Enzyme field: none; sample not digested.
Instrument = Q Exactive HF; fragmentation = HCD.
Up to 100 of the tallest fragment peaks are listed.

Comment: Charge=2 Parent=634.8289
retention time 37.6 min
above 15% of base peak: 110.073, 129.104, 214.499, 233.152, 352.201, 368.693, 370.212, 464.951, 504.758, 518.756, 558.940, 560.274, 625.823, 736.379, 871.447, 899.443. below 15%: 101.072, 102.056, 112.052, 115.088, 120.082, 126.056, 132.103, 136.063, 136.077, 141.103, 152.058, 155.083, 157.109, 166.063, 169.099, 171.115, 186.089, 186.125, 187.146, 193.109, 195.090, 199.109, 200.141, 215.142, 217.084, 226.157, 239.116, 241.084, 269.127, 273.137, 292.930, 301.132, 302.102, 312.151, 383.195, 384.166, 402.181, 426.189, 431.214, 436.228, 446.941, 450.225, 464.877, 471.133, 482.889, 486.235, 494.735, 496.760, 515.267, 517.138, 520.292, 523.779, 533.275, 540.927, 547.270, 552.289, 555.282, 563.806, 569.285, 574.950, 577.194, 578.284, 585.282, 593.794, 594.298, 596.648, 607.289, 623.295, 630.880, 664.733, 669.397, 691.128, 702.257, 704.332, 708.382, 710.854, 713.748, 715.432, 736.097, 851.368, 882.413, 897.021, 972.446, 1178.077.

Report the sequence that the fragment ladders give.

The 2+ precursor at m/z 634.8289 corresponds to a neutral mass of 1267.643 Da.

y fragments, read from the C-terminus, starting with one water and one proton (19.018):
y1 132.103: +113.085 = L/I
y2 233.152: +101.049 = T
y3 370.212: +137.060 = H
y4 533.275: +163.063 = Y
How far from the last y ion to MH+? 735.38 = an unassigned stretch

Starting from a proton (1.007), the b series reads from the N-terminus:
b ion 486.235: +485.228 = an unassigned stretch
b ion 623.295: +137.060 = H
b ion 736.379: +113.084 = L/I
b ion 899.443: +163.064 = Y
End of the b ladder to MH+ - H2O: 351.20 = an unassigned stretch

Reading, N- to C-terminus: {485.228}HLYHTL (unresolved stretches are given as masses). L = Leu or Ile.

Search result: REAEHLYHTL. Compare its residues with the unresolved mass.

Gap 485.228 -> REAE (485.223)
The peptide's calculated mass is 1267.631 Da.

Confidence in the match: 99%
Labelled peaks: 102.056 -> imm(E); 110.073 -> imm(H); 132.103 -> y(1); 136.077 -> imm(Y); 215.142 -> y(2)-H2O; 233.152 -> y(2); 239.116 -> int. HT; 269.127 -> b(2)-NH3; 273.137 -> int. YH-CO; 301.132 -> int. YH; 312.151 -> b(5)++; 352.201 -> y(3)-H2O; 368.693 -> b(6)++; 370.212 -> y(3); 384.166 -> int. YHT-H2O; 402.181 -> int. YHT; 450.225 -> b(7)++; 486.235 -> b(4); 515.267 -> y(4)-H2O; 518.756 -> b(8)++; 533.275 -> y(4); 560.274 -> b(9)-H2O++; 569.285 -> b(9)++; 623.295 -> b(5); 625.823 -> p-H2O++; 708.382 -> a(6); 736.379 -> b(6); 871.447 -> a(7); 882.413 -> b(7)-NH3; 899.443 -> b(7)